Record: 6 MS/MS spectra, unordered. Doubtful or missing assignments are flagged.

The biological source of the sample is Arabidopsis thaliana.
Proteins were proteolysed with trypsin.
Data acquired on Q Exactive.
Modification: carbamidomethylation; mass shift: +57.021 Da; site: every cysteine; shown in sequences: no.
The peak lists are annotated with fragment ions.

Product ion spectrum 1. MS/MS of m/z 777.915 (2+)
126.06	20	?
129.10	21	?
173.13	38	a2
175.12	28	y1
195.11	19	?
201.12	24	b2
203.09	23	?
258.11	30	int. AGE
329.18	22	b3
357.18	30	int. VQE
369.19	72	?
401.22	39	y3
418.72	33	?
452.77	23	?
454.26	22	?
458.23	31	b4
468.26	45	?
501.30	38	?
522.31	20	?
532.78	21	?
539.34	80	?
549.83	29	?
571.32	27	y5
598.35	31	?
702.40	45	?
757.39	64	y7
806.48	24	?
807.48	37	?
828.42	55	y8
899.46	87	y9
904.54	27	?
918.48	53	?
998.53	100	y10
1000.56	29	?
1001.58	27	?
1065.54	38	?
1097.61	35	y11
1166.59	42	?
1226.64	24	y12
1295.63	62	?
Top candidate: TVQEVVAAGEGLPER, 70%; else TVQEVVAAGEGIPER, 25%
The sequence fits with Ile and with Leu.

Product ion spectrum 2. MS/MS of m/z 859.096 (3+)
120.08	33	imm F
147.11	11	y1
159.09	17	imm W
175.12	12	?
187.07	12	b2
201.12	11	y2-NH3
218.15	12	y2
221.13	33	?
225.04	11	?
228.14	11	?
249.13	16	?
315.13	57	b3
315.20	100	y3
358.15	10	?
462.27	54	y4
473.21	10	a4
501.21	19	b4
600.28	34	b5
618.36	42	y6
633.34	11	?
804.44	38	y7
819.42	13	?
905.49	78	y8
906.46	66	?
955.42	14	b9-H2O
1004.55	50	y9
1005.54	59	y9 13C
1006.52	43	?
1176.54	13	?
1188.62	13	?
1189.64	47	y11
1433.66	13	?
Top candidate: GEQWVSNTAQADVNAVTWGVFPAK, 99%
Elemental formula: C116H171N31O36 | Bond coverage: 13 of 23

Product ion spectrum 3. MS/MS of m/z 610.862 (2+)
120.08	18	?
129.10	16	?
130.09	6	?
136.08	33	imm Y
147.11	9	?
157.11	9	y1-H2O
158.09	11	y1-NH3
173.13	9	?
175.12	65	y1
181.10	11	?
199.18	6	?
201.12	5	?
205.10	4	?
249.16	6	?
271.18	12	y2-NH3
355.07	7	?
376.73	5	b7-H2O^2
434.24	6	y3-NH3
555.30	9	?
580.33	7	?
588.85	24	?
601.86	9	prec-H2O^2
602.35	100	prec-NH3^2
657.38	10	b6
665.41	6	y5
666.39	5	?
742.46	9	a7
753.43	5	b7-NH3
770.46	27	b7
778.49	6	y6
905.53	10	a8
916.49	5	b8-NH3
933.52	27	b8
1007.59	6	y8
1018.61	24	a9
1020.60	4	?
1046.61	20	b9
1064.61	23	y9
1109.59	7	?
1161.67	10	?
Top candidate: RGTQITLYLR, 99%
Elemental formula: C54H93N17O15 | Bond coverage: 8 of 9

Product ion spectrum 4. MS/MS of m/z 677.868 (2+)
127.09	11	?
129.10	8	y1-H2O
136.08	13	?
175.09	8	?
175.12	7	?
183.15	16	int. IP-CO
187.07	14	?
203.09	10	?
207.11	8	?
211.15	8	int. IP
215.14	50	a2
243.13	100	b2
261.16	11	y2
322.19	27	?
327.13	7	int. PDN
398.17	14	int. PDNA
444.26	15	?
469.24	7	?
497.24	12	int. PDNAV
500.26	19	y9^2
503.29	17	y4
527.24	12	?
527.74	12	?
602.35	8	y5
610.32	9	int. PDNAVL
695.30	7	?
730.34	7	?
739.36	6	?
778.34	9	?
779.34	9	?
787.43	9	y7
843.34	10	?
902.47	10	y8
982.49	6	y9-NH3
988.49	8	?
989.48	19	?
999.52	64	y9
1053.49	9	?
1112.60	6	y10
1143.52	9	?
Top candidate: LEIPDNAVLENK, 99%
Elemental formula: C59H99N15O21 | Bond coverage: 7 of 11

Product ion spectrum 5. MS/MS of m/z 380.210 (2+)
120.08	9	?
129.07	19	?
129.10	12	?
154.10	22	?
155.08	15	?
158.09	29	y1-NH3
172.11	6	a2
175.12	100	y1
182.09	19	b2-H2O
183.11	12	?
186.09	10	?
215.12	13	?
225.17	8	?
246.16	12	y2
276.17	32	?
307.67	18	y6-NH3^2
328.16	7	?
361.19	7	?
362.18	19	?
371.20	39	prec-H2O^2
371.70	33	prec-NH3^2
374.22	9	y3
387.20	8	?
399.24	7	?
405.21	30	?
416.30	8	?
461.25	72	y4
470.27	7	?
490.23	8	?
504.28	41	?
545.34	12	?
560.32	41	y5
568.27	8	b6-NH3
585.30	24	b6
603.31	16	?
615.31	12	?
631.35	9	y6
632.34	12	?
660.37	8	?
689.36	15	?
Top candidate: QAVSQAR, 99%
Elemental formula: C30H54N12O11 | Bond coverage: 6 of 6

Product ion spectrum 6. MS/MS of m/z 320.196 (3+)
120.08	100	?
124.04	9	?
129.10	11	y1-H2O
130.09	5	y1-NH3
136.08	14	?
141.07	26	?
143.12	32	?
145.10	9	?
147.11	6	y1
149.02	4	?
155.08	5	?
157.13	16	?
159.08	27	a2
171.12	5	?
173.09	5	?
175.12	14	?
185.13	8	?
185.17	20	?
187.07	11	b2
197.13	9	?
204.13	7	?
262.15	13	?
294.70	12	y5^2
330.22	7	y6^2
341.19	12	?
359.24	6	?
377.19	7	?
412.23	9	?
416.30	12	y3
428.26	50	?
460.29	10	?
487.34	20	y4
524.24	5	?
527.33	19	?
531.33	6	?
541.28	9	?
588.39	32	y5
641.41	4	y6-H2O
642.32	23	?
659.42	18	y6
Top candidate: GELATALRK, 99%
Elemental formula: C41H75N13O13 | Bond coverage: 6 of 8